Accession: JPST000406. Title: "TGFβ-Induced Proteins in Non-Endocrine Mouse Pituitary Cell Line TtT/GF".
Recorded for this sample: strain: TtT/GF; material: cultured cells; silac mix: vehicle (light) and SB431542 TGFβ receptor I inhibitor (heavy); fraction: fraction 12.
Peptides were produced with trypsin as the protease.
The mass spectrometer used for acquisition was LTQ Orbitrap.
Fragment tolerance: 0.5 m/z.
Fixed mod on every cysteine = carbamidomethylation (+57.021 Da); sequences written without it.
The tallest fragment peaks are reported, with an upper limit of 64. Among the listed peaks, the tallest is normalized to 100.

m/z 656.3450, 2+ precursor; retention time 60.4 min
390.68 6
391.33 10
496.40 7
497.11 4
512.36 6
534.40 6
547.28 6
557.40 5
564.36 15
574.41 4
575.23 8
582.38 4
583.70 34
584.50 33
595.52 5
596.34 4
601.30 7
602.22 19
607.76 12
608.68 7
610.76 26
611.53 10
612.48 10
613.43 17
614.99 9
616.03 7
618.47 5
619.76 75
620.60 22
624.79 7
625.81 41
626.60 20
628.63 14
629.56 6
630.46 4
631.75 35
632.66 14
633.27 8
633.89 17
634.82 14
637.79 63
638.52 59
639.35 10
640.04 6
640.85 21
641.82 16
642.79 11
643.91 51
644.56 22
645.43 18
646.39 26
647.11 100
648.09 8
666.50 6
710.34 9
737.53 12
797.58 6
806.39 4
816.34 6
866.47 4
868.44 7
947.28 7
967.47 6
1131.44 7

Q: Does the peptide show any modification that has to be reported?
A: Yes, the following: a heavy SILAC label on R12.

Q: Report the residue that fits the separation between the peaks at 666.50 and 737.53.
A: The spacing of 71.03 matches alanine (A), whose residue mass is 71.04.

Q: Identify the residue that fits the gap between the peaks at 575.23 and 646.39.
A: That is a gap of 71.16, so it matches alanine (A) (residue mass 71.04).

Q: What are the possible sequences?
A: AICTEAGLMALR(+6.02)
Probability: 99%

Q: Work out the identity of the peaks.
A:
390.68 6 ?
391.33 10 ?
496.40 7 y4
497.11 4 ?
512.36 6 ?
534.40 6 ?
547.28 6 a5
557.40 5 b5-H2O
564.36 15 y10 2+
574.41 4 ?
575.23 8 b5
582.38 4 ?
583.70 34 ?
584.50 33 ?
595.52 5 ?
596.34 4 ?
601.30 7 ?
602.22 19 ?
607.76 12 ?
608.68 7 ?
610.76 26 ?
611.53 10 ?
612.48 10 ?
613.43 17 ?
614.99 9 ?
616.03 7 ?
618.47 5 ?
619.76 75 ?
620.60 22 ?
624.79 7 ?
625.81 41 ?
626.60 20 ?
628.63 14 ?
629.56 6 ?
630.46 4 ?
631.75 35 ?
632.66 14 ?
633.27 8 ?
633.89 17 ?
634.82 14 ?
637.79 63 ?
638.52 59 ?
639.35 10 ?
640.04 6 ?
640.85 21 ?
641.82 16 ?
642.79 11 ?
643.91 51 ?
644.56 22 ?
645.43 18 ?
646.39 26 b6
647.11 100 parent-H2O 2+
648.09 8 ?
666.50 6 y6
710.34 9 ?
737.53 12 y7
797.58 6 ?
806.39 4 ?
816.34 6 b8
866.47 4 y8
868.44 7 ?
947.28 7 b9
967.47 6 y9
1131.44 7 b11

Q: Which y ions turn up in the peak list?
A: y4, y6, y7, y8, y9 and y10.

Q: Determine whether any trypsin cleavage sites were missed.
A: Missed cleavages: none.

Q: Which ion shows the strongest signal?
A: m/z 647.11 is assigned as parent-H2O 2+, that is, the whole peptide after loss of water.

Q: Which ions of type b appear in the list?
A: b5, b6, b8, b9 and b11.